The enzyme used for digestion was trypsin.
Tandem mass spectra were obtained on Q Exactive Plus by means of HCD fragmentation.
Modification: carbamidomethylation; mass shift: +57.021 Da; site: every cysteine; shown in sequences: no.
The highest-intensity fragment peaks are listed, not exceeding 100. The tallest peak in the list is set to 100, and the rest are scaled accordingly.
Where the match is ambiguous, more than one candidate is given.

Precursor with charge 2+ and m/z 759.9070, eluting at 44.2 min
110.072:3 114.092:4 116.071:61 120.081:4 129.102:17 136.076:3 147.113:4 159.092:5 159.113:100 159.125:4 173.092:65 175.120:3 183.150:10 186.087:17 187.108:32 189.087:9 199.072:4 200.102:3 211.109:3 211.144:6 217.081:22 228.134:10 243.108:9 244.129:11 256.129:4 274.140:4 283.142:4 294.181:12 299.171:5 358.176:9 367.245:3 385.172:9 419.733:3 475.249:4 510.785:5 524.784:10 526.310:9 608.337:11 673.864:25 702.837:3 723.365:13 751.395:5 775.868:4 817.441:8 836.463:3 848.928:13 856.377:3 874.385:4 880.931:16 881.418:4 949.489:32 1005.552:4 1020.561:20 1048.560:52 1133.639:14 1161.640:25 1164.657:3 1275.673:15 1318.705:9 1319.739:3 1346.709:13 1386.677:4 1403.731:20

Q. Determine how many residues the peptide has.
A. Number of residues: 15.

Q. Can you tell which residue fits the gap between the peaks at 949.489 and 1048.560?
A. The two peaks differ by 99.071; this matches valine (V), residue mass 99.068.

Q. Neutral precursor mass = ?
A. By the relation M = (m/z − 1.00728) × 2, M is 1517.799 Da.

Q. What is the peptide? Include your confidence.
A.
* RPIFYTGGGVINAGP [0.99]

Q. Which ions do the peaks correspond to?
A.
116.071 y1
120.081 immonium F
136.076 immonium Y
173.092 y2
183.150 int PI-CO
186.087 int NA
211.144 int PI
228.134 int IN
243.108 int NAG
244.129 y3
299.171 int INA
358.176 y4
367.245 b3
475.249 b9²⁺
524.784 b10²⁺
673.864 b13²⁺
751.395 parent-NH3²⁺
817.441 b7-H2O
949.489 b9
1020.561 a10
1048.560 b10
1133.639 a11
1161.640 b11
1275.673 b12
1346.709 b13
1403.731 b14

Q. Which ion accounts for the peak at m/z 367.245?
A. m/z 367.245 is due to b3, that is, the first 3 residues (RPI), charge 1+.

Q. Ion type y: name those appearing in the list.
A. y1, y2, y3 and y4.